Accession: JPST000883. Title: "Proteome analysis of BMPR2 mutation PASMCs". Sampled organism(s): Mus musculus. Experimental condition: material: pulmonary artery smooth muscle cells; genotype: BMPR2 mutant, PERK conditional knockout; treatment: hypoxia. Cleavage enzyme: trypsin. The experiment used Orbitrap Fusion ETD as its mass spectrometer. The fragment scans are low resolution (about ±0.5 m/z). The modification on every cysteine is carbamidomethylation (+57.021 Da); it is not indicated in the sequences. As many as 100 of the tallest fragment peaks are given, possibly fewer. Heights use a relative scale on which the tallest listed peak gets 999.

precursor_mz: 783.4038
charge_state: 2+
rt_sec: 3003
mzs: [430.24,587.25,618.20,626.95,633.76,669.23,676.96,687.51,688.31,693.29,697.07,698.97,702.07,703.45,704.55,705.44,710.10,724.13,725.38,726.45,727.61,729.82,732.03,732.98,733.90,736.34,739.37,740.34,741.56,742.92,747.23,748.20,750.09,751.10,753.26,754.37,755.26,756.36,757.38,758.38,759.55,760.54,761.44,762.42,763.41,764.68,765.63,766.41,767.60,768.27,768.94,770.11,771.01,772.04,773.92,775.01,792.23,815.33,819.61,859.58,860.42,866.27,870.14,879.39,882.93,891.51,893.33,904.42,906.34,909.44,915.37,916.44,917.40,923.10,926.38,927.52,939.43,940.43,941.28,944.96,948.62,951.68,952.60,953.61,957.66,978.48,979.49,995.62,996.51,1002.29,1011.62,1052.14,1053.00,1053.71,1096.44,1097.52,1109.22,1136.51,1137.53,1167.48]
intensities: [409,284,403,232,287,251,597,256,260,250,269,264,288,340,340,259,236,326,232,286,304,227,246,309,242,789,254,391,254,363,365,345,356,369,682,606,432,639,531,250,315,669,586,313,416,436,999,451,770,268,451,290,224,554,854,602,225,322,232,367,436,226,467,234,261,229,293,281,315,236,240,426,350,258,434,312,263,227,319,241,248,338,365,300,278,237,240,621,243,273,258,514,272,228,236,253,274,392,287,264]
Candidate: WLVAGLGNHGMPGTR
Estimated probability: 90%
Calculated mass: 1564.7933 Da; Precursor mass error: -0.1 ppm; Intensity explained: 8%; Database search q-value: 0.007; From protein: Probable peptidyl-tRNA hydrolase (Ptrh1, Q8BW00); Location: 21-35; Organism: Mus musculus; Neutral mass: 1564.793 Da; Residues whose order the peaks leave open: W1-V3, G5-L6, G7-H9, G10-M11, P12-R15
Marked peaks: 430.24 is y4, 618.20 is y6, 926.38 is y9, 927.52 is y9 iso1, 948.62 is b9, 1096.44 is y11, 1136.51 is b11, 1137.53 is b11 iso1, 1167.48 is y12